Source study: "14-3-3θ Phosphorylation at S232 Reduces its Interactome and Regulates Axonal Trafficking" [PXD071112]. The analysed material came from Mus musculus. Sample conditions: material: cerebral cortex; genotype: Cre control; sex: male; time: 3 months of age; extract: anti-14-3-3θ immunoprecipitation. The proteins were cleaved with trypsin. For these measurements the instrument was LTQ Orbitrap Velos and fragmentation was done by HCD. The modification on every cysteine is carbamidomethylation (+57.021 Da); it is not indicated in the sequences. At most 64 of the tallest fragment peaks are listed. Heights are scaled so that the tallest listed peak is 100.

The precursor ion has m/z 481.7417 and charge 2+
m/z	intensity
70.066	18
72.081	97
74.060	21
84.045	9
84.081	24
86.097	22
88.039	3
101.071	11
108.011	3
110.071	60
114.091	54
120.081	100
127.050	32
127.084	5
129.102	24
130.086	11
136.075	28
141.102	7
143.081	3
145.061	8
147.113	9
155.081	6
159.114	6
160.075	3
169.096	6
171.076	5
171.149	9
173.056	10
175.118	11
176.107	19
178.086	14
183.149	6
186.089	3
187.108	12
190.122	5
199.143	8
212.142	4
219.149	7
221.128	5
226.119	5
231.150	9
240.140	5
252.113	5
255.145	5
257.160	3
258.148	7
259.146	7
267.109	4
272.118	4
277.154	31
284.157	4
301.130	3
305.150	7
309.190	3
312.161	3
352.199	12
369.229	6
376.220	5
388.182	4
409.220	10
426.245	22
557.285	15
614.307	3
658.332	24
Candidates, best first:
* [Acetyl]-VYTMGPPR (prob. 85%)
Modified residues: acetylation on the N-terminus | Formula: C43H67N11O12S | Calculated monoisotopic mass: 961.4691 Da | Precursor mass error: -0.3 ppm | Bonds covered: 4 of 7 | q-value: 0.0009 | Measured neutral mass: 961.469 Da
Fragment assignments: {"70.07": "imm P", "72.08": "imm V", "74.06": "imm T", "114.09": "a1", "136.08": "imm Y", "175.12": "y1", "255.15": "y2-NH3", "277.15": "a2", "305.15": "b2", "352.20": "y3-NH3", "388.18": "b3-H2O", "409.22": "y4-NH3", "426.25": "y4", "557.29": "y5", "658.33": "y6"}